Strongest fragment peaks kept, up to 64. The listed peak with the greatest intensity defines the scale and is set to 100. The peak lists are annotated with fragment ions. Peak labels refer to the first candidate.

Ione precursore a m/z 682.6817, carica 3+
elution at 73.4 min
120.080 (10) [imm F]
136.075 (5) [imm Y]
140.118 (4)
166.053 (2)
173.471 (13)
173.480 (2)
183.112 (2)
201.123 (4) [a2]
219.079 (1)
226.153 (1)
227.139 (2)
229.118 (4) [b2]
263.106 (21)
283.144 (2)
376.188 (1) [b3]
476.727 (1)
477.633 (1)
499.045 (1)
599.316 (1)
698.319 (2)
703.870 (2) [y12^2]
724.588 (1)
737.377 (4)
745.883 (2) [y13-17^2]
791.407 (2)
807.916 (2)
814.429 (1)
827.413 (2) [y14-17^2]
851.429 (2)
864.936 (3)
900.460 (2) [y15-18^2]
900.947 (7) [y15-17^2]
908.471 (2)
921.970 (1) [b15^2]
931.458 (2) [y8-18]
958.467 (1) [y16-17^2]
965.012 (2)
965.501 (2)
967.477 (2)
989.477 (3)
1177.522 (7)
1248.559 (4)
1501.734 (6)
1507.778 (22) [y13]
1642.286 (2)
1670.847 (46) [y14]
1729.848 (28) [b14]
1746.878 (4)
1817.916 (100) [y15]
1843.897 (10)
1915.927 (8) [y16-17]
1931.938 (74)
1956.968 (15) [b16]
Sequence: IDFYTSITRARFEELNA (strong)
PTMs: none
Molecular formula: C92H140N24O29
Calculated mass: 2045.0218 Da
Precursor neutral mass: 2045.023 Da
Residues whose order the peaks leave open: I1-D2, S6-E14

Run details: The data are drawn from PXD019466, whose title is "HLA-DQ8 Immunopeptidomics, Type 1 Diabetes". Organism: Homo sapiens. Experimental condition: material: B lymphoblastoid cells (EBV-transformed), HLA-DQ8 immunopurified peptides; extract: anti-HLA-DQ immunoaffinity, acid elution. Enzyme: none (no digestion step). Data were collected on Orbitrap Fusion.